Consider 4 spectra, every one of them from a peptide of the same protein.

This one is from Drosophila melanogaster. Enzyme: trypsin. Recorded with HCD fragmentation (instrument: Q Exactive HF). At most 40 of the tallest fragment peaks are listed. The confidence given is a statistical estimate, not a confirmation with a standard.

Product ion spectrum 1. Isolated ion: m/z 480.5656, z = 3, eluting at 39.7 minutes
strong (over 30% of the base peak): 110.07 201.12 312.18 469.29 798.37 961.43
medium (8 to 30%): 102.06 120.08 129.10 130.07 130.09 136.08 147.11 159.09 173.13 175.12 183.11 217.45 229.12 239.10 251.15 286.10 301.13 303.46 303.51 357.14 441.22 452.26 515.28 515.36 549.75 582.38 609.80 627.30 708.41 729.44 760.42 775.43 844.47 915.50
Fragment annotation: 201.12 a2+, 110.07 imm(H), 312.18 y2+, 961.43 y7+, 798.37 y6+, 441.22 y3+, 229.12 b2+, 136.08 imm(Y), 159.09 imm(W), 549.75 y8++, 175.12 y1+, 102.06 imm(E), 251.15 IH internal, 301.13 HY internal, 627.30 y4+
Candidate: DLIHYGNWEHR 0.99

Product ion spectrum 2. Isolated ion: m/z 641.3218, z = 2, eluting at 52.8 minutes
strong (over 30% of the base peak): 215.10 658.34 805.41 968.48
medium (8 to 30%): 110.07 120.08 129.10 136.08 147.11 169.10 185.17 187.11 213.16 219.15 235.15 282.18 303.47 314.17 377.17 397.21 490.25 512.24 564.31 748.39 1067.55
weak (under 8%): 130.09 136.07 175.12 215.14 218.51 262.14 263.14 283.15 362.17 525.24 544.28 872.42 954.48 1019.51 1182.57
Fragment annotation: 658.34 y6+, 805.41 y7+, 215.10 b2+, 968.48 y8+, 120.08 imm(F), 136.08 imm(Y), 314.17 b3+, 169.10 PA internal, 377.17 y3+, 1067.55 y9+, 397.21 PAID internal, 187.11 a2+, 490.25 y4+, 512.24 PAIDD internal, 129.10 y1-H2O+, 235.15 VY-CO internal, 147.11 y1+, 282.18 PAI internal, 263.14 VY internal, 130.09 y1-NH3+, 262.14 y2+, 1182.57 y10+, 525.24 DVYF internal
Candidate: VDVYFPAIDDK 0.99

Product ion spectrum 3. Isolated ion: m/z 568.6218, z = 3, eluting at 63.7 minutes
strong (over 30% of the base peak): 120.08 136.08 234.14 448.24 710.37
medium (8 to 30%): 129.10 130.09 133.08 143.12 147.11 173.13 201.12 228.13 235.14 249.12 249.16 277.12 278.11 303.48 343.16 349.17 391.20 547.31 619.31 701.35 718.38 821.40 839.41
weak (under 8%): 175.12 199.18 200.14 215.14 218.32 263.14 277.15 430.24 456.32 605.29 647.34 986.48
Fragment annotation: 120.08 imm(F), 136.08 imm(Y), 710.37 y6+, 234.14 y2+, 448.24 y4+, 349.17 y3+, 839.41 y7+, 547.31 y5+, 249.16 a2+, 147.11 y1+, 619.31 b5+, 228.13 NL internal, 235.14 YV-CO internal, 129.10 y1-H2O+, 391.20 b3+, 718.38 b6+, 277.12 FE internal, 130.09 y1-NH3+, 821.40 y7-H2O+, 343.16 NLD internal, 249.12 FE-CO internal, 278.11 YN internal, 701.35 b6-NH3+, 200.14 NL-CO internal, 277.15 b2+, 263.14 YV internal, 986.48 y8+
Candidate: LYNLDVFEYVVDSK 0.99

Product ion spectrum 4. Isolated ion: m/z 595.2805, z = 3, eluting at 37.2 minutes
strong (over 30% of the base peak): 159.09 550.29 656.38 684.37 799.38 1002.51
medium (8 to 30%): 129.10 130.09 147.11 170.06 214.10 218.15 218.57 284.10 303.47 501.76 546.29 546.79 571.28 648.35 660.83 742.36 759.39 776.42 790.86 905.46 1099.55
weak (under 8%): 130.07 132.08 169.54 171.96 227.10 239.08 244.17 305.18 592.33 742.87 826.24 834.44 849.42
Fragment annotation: 159.09 imm(W), 799.38 y14++, 742.36 y13++, 129.10 y1-H2O+, 660.83 y12++, 546.79 y10++ isotope, 284.10 b2-NH3+, 147.11 y1+, 546.29 y10++, 218.15 y2+, 790.86 y14-NH3++, 130.09 y1-NH3+, 305.18 y3+, 592.33 y6+
Candidate: WNYNDERDVTSVSAK 0.99
Apparently also in the isolation window: EREVGIPPEQSLETAK, 3+, precursor 594.98. Ions: 571.28 b5+, 648.35 y6+, 684.37 b6+, 905.46 y8+, 1002.51 y9+

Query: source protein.
Glucosidase II subunit alpha (GCS2alpha, Q7KMM4).

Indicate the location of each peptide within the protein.
LYNLDVFEYVVDSK (259-272), WNYNDERDVTSVSAK (379-393), DLIHYGNWEHR (537-547), VDVYFPAIDDK (742-752).

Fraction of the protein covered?
The protein has 924 residues and they cover 51 of them (6%).